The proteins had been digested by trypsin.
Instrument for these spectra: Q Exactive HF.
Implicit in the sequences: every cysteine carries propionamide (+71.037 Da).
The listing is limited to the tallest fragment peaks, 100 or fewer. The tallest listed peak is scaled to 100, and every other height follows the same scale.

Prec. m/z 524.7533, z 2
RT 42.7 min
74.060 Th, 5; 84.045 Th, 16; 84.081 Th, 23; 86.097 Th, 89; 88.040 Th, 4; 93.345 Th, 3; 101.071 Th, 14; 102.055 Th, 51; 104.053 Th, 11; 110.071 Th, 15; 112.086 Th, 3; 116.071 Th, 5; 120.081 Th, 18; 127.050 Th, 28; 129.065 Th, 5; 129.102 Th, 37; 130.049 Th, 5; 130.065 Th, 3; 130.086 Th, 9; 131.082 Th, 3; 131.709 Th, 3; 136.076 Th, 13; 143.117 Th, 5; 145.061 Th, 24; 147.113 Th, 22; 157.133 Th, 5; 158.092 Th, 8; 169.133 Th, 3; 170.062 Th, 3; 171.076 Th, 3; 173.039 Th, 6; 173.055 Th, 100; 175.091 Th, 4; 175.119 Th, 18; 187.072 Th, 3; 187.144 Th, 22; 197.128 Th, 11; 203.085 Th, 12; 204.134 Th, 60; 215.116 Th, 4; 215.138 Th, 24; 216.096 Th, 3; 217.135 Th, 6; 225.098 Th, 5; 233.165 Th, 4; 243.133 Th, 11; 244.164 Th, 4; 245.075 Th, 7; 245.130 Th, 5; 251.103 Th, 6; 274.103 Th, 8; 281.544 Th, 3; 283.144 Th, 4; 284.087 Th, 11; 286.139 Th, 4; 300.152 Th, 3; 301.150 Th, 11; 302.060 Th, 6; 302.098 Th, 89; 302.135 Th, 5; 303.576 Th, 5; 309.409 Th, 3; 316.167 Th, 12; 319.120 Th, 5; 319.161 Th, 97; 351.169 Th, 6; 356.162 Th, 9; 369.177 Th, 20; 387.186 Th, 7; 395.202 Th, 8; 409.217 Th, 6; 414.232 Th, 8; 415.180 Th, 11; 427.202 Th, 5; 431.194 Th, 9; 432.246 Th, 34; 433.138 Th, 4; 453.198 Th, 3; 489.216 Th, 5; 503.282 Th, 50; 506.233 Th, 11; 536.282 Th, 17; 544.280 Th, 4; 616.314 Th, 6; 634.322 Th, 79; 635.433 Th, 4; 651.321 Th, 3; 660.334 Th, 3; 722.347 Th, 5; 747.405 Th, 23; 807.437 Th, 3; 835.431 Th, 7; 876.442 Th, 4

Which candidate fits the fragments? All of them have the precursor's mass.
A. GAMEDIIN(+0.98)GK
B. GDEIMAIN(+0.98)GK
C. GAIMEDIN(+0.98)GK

B, i.e. GDEIMAIN(+0.98)GK.

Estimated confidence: 0.99
Fragment assignments: 84.05 E-H2O immonium; 84.08 K-NH3 immonium; 86.10 L/I immonium; 88.04 D immonium; 102.06 E immonium; 104.05 M immonium; 129.10 y1-H2O; 130.09 y1-NH3; 145.06 a2; 147.11 y1; 173.06 b2; 175.09 MA-CO internal; 203.09 MA internal; 204.13 y2; 215.14 EI-CO internal; 217.14 IM-CO internal; 243.13 EI internal; 245.08 DE internal; 245.13 IM internal; 274.10 a3; 284.09 b3-H2O; 286.14 IN(+0.98)G internal; 300.15 AIN(+0.98) internal; 301.15 y3-H2O; 302.10 b3; 302.14 y3-NH3; 316.17 IMA internal; 319.16 y3; 387.19 a4; 414.23 y4-H2O; 415.18 b4; 431.19 MAIN(+0.98) internal; 432.25 y4; 503.28 y5; 634.32 y6; 747.41 y7; 876.44 y8